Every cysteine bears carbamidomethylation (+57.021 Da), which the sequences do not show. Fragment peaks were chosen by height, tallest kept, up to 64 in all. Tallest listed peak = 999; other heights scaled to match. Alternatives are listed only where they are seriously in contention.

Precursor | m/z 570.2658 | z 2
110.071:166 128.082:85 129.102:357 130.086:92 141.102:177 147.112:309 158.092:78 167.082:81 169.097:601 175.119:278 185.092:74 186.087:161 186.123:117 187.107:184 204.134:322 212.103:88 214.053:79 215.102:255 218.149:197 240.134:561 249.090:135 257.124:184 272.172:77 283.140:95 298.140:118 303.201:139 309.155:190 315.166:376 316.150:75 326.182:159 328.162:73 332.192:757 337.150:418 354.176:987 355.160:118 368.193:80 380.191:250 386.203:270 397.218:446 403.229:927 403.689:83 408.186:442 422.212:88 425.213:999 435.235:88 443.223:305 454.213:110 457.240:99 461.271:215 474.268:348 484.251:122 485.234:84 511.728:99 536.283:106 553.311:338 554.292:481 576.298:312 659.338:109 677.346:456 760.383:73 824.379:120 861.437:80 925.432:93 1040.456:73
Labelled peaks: y1-H2O = 129.10, y1-NH3 = 130.09, y1 = 147.11, y2-H2O = 186.12, a2 = 187.11, y2 = 204.13, b2 = 215.10, b3-H2O = 298.14, y3 = 303.20, internal GTVG = 315.17, b3 = 316.15, y8-H2O++ = 403.69, y9-H2O++ = 454.21, y5 = 461.27, y10-H2O++ = 511.73, y6 = 576.30, y7-H2O = 659.34, y7 = 677.35, y8-CH4SO = 760.38, y8 = 824.38, y9 = 925.43, y10 = 1040.46
Possible peptides:
  VDTM(ox)TN(deam)GTVGK (high, 99%)
Mods: oxidation on M4 and deamidation on N6
Monoisotopic mass: 1138.5176 Da
Precursor error: -0.5 ppm
Matched intensity: 26%
Bonds covered: 9 of 10
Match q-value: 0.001

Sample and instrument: Proteins were digested with trypsin. How were the spectra acquired? On Q Exactive, using HCD.